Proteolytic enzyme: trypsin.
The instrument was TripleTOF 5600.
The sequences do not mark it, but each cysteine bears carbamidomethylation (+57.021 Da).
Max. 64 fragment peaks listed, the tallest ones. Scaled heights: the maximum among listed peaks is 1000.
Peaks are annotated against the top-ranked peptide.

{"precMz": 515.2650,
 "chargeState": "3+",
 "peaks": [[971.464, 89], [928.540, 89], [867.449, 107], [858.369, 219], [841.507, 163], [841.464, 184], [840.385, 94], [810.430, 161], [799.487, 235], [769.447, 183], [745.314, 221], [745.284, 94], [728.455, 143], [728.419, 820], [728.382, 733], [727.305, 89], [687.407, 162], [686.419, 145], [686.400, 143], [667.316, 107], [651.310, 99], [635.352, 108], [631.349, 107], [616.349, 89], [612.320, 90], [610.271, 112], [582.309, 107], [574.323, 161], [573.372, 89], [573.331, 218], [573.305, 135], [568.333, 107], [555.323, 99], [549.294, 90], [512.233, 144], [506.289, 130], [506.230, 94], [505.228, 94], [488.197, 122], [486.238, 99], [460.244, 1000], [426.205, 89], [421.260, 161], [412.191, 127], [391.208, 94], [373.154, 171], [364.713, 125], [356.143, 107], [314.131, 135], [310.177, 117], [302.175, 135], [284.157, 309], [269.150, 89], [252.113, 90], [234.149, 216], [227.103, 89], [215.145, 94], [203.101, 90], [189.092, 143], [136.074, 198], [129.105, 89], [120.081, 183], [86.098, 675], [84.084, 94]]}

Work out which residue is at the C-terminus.
K = lysine.

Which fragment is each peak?
y2 +SK: 234.15
y4 +PE: 460.24
y5 +L: 573.33
y6 +L: 686.40
y7 +L: 799.49
y8 +E: 928.54
b5: 488.20
b7 +QE: 745.31
b8 +L: 858.37
b9 +L: 971.46
y5-H2O: 555.32
b8-H2O: 840.39
a2: 203.10
imm. L/I: 86.10

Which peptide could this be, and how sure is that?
{"TEDAAQELLLPESK": "firm"}